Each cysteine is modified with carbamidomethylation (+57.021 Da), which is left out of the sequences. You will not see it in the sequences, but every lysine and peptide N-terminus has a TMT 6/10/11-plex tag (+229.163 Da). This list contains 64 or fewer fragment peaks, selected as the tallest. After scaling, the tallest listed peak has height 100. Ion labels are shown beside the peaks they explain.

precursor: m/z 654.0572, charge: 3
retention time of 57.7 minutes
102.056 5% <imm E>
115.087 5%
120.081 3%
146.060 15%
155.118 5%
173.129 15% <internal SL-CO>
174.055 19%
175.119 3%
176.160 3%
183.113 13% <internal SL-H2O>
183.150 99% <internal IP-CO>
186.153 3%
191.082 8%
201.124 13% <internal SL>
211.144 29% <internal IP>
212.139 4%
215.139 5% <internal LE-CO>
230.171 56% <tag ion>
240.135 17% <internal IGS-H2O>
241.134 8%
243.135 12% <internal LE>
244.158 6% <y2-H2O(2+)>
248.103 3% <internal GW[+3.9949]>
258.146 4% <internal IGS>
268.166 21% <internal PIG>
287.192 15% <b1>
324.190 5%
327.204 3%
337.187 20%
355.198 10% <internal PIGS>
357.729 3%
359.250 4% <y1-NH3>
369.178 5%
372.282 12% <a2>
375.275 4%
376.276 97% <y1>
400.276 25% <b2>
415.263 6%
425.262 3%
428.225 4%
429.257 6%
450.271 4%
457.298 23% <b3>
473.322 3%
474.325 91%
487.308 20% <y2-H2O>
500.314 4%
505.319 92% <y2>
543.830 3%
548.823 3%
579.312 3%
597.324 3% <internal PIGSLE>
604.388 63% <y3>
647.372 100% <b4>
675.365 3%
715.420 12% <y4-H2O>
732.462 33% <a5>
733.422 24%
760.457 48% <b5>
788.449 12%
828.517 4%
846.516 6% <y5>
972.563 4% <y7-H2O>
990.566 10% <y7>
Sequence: GIGW[+3.9949]IPIGSLEVEK (highly likely)
Modified residues: oxidation to kynurenine on W4
Molecular formula: C85[13C]8H152N18[15N]2O25
Theoretical neutral mass: 1959.1447 Da
Error: +2.6 ppm
Explained intensity: 75%
Cleavages seen: 10 of 13
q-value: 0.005

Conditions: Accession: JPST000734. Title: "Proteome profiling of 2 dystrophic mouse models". Organism: Mus musculus. Conditions of this sample: strain: C57BL/6 background; material: tibialis anterior muscle; health: mixed: healthy and Duchenne muscular dystrophy models; time: 80 weeks of age; multiplexed genotypes: wild type, mdx, mdx52 (3 mice each); fraction: IEF fraction 62. The protease used was trypsin. Acquired on Q Exactive with HCD.